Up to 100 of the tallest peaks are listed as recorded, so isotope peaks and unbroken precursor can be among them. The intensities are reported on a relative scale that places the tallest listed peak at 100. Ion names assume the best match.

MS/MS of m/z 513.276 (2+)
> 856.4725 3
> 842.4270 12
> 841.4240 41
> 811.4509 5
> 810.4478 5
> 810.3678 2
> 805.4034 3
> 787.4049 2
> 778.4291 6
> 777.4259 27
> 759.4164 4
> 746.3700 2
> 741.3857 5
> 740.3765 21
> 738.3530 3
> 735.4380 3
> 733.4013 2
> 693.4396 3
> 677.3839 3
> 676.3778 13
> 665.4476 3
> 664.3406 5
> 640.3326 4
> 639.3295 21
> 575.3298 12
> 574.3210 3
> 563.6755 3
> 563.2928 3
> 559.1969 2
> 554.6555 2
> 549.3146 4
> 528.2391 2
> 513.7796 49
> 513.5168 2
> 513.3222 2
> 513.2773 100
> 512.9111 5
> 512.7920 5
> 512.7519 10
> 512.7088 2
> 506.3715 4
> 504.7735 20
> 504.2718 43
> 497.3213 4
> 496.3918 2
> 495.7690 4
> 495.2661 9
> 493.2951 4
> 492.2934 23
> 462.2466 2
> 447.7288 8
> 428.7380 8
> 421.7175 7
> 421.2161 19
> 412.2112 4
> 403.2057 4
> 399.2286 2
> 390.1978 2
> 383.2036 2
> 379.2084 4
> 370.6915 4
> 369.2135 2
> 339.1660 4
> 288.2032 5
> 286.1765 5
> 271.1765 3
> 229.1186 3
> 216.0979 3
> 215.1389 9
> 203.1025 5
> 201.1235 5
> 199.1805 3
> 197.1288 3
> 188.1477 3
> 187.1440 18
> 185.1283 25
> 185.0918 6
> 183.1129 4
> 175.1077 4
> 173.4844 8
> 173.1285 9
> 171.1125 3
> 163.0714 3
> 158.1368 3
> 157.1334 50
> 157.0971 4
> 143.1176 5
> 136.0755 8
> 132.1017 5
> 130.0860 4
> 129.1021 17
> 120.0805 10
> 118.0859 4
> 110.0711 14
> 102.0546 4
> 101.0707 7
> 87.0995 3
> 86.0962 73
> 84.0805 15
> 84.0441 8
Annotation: y1 +L 132.1017 | y2 +R 288.2032 | y4 +GF 492.2934 | y5 +M[+15.9949] 639.3295 | y6 +T 740.3765 | y6 2+ 370.6915 | y7 +T 841.4240 | y7 2+ 421.2161 | b2 +AL 185.1283 | b3 +T 286.1765 | b7 738.3530 | b8 2+ +R 447.7288 | y2-NH3 271.1765 | y5-CH4SO 575.3298 | y6-CH4SO 676.3778 | y7-CH4SO 777.4259 | y7-H2O 2+ 412.2112 | b4-H2O 369.2135 | a2 157.1334 | precursor-H2O 2+ 504.2718 | precursor 2+ 513.2773 | TT-CO internal 175.1077 | TT-H2O internal 185.0918 | LT-CO internal 187.1440 | LT-H2O internal 197.1288 | TT internal 203.1025 | LT internal 215.1389 | imm(L/I) 86.0962 | imm(F) 120.0805 | imm(L/I) isotope 87.0995 | a2 isotope 158.1368 | LT-CO internal isotope 188.1477 | y7 2+ isotope 421.7175 | y4 isotope 493.2951 | precursor-H2O 2+ isotope 504.7735 | precursor 2+ isotope 513.7796 | y5 isotope 640.3326 | y6-CH4SO isotope 677.3839 | y6 isotope 741.3857 | y7-CH4SO isotope 778.4291 | y7 isotope 842.4270
Candidate peptides:
#1 ALTTM[+15.9949]GFRL [99%]
Calculated monoisotopic mass: 1024.5376 Da; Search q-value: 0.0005; Protein match: Sorcin (SRI, P30626); Residues whose order the peaks leave open: A1-L2, G6-F7

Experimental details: The origin of the sample is Homo sapiens. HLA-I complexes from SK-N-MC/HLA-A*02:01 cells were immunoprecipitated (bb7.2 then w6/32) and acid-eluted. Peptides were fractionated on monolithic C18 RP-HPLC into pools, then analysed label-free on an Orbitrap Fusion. Recorded for this sample: run type: fraction series; strain: SK-N-MC expressing HLA-A*02:01; material: cells; health: Ewing sarcoma; treatment: interferon gamma; dose: 100 IU/mL; time: 24 h; extract: HLA class I peptides (bb7.2 immunoprecipitation); fraction: 9. The experiment did not involve protease digestion of the sample. Spectra were recorded on Orbitrap Fusion using HCD fragmentation.